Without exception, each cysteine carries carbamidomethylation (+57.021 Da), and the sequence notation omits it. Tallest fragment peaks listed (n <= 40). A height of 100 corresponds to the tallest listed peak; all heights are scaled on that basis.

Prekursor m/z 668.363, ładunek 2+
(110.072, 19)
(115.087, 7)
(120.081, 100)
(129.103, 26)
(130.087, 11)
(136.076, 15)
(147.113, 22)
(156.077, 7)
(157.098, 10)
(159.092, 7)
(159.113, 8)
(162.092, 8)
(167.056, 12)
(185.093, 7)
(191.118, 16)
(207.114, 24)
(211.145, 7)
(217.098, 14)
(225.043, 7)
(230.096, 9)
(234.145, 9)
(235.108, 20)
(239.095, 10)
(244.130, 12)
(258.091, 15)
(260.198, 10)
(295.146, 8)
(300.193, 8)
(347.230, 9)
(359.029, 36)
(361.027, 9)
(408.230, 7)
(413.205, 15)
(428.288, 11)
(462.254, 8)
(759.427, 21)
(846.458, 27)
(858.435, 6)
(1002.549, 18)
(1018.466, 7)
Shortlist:
#1 FSVGVSPSLDLSK, probability 99%
Molecular formula: C60H98N14O20; Share of listed intensity explained: 59%; Cleavages seen: 8 of 12; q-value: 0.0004; Measured neutral mass: 1334.711 Da; Termini: one end was not made by the enzyme; Order not fixed by the main ion series: F1-S2, G4-V5, P7-L9
Peak labels:
(110.072, 19) [?]
(115.087, 7) [?]
(120.081, 100) [imm(F)]
(129.103, 26) [y1-H2O]
(130.087, 11) [y1-NH3]
(136.076, 15) [?]
(147.113, 22) [y1]
(156.077, 7) [?]
(157.098, 10) [int. VG]
(159.092, 7) [?]
(159.113, 8) [?]
(162.092, 8) [?]
(167.056, 12) [?]
(185.093, 7) [int. SP]
(191.118, 16) [?]
(207.114, 24) [a2]
(211.145, 7) [?]
(217.098, 14) [b2-H2O]
(225.043, 7) [?]
(230.096, 9) [?]
(234.145, 9) [y2]
(235.108, 20) [b2]
(239.095, 10) [?]
(244.130, 12) [int. SVG]
(258.091, 15) [?]
(260.198, 10) [?]
(295.146, 8) [?]
(300.193, 8) [?]
(347.230, 9) [y3]
(359.029, 36) [?]
(361.027, 9) [?]
(408.230, 7) [?]
(413.205, 15) [int. PSLD]
(428.288, 11) [?]
(462.254, 8) [y4]
(759.427, 21) [y7]
(846.458, 27) [y8]
(858.435, 6) [?]
(1002.549, 18) [y10]
(1018.466, 7) [?]

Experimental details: Source species: Equus caballus. Experimental condition: material: synovial fluid; extract: ProteoMiner depleted. The sample was digested using trypsin. The spectra were recorded on Q Exactive.